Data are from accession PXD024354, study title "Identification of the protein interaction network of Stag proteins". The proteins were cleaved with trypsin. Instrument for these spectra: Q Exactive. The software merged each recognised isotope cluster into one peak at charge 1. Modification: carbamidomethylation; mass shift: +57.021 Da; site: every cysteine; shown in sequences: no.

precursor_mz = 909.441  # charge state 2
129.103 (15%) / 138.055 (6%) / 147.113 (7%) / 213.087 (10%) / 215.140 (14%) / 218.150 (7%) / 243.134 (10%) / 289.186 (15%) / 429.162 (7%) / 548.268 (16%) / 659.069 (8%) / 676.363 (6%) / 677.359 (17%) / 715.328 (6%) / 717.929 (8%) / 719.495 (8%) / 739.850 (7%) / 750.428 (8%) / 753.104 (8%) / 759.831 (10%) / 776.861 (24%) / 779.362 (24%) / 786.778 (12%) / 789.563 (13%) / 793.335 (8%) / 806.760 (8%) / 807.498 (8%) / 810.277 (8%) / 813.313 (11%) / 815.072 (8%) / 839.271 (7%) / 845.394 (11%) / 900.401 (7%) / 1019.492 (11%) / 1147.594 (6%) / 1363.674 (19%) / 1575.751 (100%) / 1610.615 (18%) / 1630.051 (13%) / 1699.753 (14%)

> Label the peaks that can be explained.
y1+ +K = 147.113, y2+ +A = 218.150, y3+ +A = 289.186, y6+ +GSD = 548.268, y7+ +K = 676.363, y10+ +DEV = 1019.492, y11+ +K = 1147.594, y13+ +SE = 1363.674, y14++ +D = 739.850, y15+ +P = 1575.751, b2+ +IE = 243.134, y1-H2O+ = 129.103, a2+ = 215.140, internal PD = 213.087, internal EPDS = 429.162

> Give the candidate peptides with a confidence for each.
IEPDSEKDEVKGSDAAK (confidence 99%)

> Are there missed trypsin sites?
The enzyme failed to cut after K7 and K11, giving a count of 2.

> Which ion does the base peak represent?
m/z 1575.751: y15+, the last 15 residues (PDSEKDEVKGSDAAK), charge 1+.